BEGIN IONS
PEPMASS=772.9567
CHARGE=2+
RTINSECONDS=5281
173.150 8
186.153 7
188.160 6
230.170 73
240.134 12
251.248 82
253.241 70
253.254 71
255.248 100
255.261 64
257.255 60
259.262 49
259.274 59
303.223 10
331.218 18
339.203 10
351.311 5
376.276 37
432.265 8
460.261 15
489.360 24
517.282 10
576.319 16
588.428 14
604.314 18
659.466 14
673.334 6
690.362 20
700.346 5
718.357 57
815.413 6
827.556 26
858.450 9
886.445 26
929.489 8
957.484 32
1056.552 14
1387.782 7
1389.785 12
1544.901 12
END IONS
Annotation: tag ion (230.170); internal PAA (240.134); a1 (303.223); b1 (331.218); internal PAAV (339.203); y1 (376.276); a2 (432.265); b2 (460.261); y2 (489.360); b3 (517.282); a4 (576.319); y3 (588.428); b4 (604.314); y4 (659.466); a5 (690.362); b5-H2O (700.346); b5 (718.357); b6 (815.413); y6 (827.556); a7 (858.450); b7 (886.445); a8 (929.489); b8 (957.484); b9 (1056.552); parent (1544.901)
What it could be:
1. [+229.1629]-TEGSNPAAVIK[+229.1629], 0.99
Molecular formula: C62[13C]8H119N15[15N]2O21
Monoisotopic mass: 1543.8976 Da
Matched intensity: 45%
Backbone bonds with an ion: 10 of 10
Precursor neutral mass: 1543.899 Da

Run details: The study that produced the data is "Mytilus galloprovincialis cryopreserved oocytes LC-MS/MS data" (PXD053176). Sampled organism(s): Mytilus galloprovincialis. Experimental condition: material: oocytes; multiplexed conditions: seawater control, DMSO 1.5 M, ethylene glycol 1.5 M, each cryoprotectant with flash freezing or monitored slow freezing; fraction: 4. The proteins had been digested by trypsin. Instrument used: LTQ Orbitrap Elite.